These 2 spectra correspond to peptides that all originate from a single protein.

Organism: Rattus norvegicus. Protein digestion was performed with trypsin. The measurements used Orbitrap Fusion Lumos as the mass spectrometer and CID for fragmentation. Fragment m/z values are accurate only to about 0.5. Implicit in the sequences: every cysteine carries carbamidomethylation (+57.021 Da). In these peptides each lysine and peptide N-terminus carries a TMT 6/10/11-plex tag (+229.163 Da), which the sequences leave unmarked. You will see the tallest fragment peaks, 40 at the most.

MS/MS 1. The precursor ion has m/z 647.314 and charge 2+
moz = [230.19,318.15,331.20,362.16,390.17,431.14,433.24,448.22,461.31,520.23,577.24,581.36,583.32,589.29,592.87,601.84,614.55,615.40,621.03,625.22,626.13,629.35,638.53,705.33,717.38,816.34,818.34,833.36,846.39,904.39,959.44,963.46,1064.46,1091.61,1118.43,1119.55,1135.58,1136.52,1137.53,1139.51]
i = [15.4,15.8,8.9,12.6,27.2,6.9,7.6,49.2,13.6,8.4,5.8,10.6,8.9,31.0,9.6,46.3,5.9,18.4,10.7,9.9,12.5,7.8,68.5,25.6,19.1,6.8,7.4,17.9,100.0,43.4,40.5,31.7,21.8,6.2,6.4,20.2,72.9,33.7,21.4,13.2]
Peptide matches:
* CAQGAEICR	high
Marked peaks: 846.39 [b6] | 638.53 [parent-H2O++] | 448.22 [y3] | 904.39 [y8] | 959.44 [b7] | 589.29 [b3] | 390.17 [b1] | 705.33 [y6] | 1119.55 [b8] | 717.38 [b5] | 833.36 [y7] | 318.15 [y2-NH3] | 461.31 [b2] | 362.16 [a1] | 629.35 [b4-NH3] | 433.24 [a2] | 818.34 [a6] | 431.14 [y3-NH3] | 816.34 [y7-NH3] | 1091.61 [a8] | 577.24 [y4]

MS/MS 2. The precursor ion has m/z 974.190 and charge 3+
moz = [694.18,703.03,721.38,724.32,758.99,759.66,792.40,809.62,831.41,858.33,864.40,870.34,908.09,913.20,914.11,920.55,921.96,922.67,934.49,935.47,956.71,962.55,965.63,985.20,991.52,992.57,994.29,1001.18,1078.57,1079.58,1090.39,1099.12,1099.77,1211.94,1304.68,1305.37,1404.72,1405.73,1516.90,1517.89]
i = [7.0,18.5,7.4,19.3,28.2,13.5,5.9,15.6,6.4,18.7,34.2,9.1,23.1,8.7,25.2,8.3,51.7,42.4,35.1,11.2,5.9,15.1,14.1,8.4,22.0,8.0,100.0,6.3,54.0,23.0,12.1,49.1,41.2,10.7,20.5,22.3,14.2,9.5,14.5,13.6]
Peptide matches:
* SYLQAQASPGATPQKPLPQSVMY	high
Marked peaks: 994.29 [b15++] | 1078.57 [b8] | 921.96 [y15++] | 1099.12 [b17++] | 934.49 [y8] | 758.99 [y11++] | 1079.58 [b8 isotope] | 991.52 [b7] | 1304.68 [b21++] | 724.32 [y6] | 703.03 [b12++] | 809.62 [y12++] | 1516.90 [y11] | 1404.72 [b12] | 965.63 [y16++] | 1517.89 [y11 isotope] | 935.47 [y8 isotope] | 1211.94 [b19++] | 1405.73 [b12 isotope] | 913.20 [y15-H2O++] | 985.20 [b15-H2O++] | 920.55 [b6] | 992.57 [b7 isotope] | 721.38 [b4] | 1001.18 [y17++] | 956.71 [y16-H2O++] | 792.40 [b5]

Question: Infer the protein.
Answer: Peroxisomal acyl-coenzyme A oxidase 2 (Acox2, P97562).

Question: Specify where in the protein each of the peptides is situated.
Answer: CAQGAEICR (401-409), SYLQAQASPGATPQKPLPQSVMY (454-476).

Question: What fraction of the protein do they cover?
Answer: Covered residues: 32/681 (5%).